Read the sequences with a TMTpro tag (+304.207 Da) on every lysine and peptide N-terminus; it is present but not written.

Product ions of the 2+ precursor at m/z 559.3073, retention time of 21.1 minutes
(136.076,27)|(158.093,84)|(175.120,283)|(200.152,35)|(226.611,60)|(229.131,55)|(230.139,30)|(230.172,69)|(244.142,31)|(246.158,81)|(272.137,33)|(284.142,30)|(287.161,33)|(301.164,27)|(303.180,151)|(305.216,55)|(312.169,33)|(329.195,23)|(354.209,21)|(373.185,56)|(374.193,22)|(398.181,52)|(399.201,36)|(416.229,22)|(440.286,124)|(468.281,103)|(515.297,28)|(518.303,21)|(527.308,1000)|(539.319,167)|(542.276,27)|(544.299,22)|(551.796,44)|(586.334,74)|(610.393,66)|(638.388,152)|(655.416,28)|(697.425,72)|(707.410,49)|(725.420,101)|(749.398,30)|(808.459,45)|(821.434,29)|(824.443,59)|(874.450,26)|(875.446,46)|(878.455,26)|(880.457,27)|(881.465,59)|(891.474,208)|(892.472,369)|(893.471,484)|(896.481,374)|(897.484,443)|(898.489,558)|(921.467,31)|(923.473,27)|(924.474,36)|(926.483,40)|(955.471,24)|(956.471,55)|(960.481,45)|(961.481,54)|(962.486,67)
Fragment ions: [(136.076, "immonium Y"), (158.093, "y(1)-NH3"), (175.120, "y(1)"), (229.131, "y(2)-NH3"), (246.158, "y(2)"), (305.216, "tag ion"), (329.195, "y(3)-CH4SO"), (416.229, "y(4)-CH4SO"), (440.286, "a(1)"), (468.281, "b(1)"), (515.297, "y(5)-CH4SO"), (527.308, "parent-CH4SO²⁺"), (539.319, "b(2)"), (586.334, "y(6)-CH4SO"), (610.393, "a(3)"), (638.388, "b(3)"), (697.425, "a(4)"), (707.410, "b(4)-H2O"), (725.420, "b(4)"), (808.459, "b(5)-CH4SO")]
Candidates, best first: {"YAVSM(ox)AR": "firm"}
Chemical formula: C42[13C]7H81N11[15N]2O14S
Precursor mass error: +7.0 ppm
Matched intensity: 40%
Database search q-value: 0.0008
Protein's organism: Mus musculus
Order not shown by the fragments: none

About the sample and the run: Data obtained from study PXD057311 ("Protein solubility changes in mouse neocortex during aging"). The sample under study is from Mus musculus. Neocortex tissue fractions run on short gels, in-gel trypsin digestion, TMT 18-plex labelling, pooling, basic pH reverse phase fractionation, nano C18 LC-MS/MS (90 min gradient) in data-dependent HCD mode on an Orbitrap. Sample conditions: run type: fraction series; material: neocortex; fraction: basic pH fraction 64. Digestion protease: trypsin. Acquisition: HCD on Orbitrap Exploris 480.